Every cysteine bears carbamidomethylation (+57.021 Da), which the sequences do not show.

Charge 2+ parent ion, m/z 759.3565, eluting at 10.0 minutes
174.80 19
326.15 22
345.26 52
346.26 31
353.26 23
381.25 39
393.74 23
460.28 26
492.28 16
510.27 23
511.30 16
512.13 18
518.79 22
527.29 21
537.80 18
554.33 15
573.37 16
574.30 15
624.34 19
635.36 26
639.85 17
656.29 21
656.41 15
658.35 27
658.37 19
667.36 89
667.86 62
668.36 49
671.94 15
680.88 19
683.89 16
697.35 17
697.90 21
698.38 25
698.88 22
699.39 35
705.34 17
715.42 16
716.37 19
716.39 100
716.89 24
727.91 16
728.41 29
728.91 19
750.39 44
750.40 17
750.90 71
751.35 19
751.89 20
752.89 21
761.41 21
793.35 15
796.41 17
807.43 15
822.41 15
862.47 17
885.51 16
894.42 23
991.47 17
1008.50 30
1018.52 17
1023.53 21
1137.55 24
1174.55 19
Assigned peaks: 345.26 y3, 353.26 a4, 381.25 b4, 460.28 y4, 492.28 b5-H2O, 510.27 b5, 573.37 y5, 624.34 b6, 667.36 y12^2, 750.39 p-H2O^2, 807.43 y7, 894.42 y8, 991.47 y9-NH3, 1008.50 y9, 1137.55 y10
Rank 1: SPPVENSSM(ox)IDPTK
Reliability: high, 99%
PTMs: oxidation on M9
Elemental formula: C63H104N16O25S
Calculated monoisotopic mass: 1516.7079 Da
Share of listed intensity explained: 28%
Cleavages seen: 8 of 13
From protein: Putative Xaa-Pro aminopeptidase FRA1 (FRA1, Q07825)
Position in protein: 533-546
Taxon: Saccharomyces cerevisiae
Precursor neutral mass: 1516.698 Da
Specificity: one end was not made by the enzyme

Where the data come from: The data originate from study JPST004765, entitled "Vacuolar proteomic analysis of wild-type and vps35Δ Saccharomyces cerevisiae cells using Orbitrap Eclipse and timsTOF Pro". Sample origin: Saccharomyces cerevisiae. Conditions of this sample: strain: BY4741; material: isolated vacuoles; genotype: wild type; time: stationary phase. Digestion protease: trypsin. MS2 resolution: low (0.5 m/z tolerance).